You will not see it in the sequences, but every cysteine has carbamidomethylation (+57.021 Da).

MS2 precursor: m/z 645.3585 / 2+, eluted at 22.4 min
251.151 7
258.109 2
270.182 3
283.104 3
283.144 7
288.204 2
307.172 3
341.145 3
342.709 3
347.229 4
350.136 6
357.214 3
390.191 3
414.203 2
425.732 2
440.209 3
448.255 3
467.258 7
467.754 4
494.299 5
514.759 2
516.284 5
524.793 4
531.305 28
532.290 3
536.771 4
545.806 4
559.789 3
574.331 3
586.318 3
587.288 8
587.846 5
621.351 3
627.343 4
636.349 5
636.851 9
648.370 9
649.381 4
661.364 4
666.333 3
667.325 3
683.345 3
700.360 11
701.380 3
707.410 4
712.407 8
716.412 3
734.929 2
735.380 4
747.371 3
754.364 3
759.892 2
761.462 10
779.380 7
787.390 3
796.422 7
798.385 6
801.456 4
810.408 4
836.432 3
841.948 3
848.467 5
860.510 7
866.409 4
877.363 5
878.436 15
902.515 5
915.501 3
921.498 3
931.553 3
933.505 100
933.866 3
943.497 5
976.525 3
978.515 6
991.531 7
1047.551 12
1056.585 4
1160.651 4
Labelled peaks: y3 = 347.229, y4 = 494.299, y6 = 707.410, y8 = 933.505, y8^2 = 467.258, y9^2 = 531.305, y10^2 = 587.846, b3 = 357.214, b7 = 796.422, b8 = 943.497, b9 = 1056.585, y8-H2O = 915.501, precursor-H2O^2 = 636.349, precursor-NH3^2 = 636.851, internal-PEN = 341.145, internal-PENVF = 587.288
Proposed sequence: DLKPENVFISK - 0.99
Precursor mass error: -0.2 ppm | Observed mass: 1288.702 Da | Residues the ladder does not order: P4-E5, N6-V7, S10-K11

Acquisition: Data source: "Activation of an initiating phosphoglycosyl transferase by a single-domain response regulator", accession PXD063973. Sample species: Myxococcus xanthus DK 1622. The sample: strain: DK1622 background; material: cells. The proteins underwent trypsin digestion. Measured on Orbitrap Exploris 480 (HCD).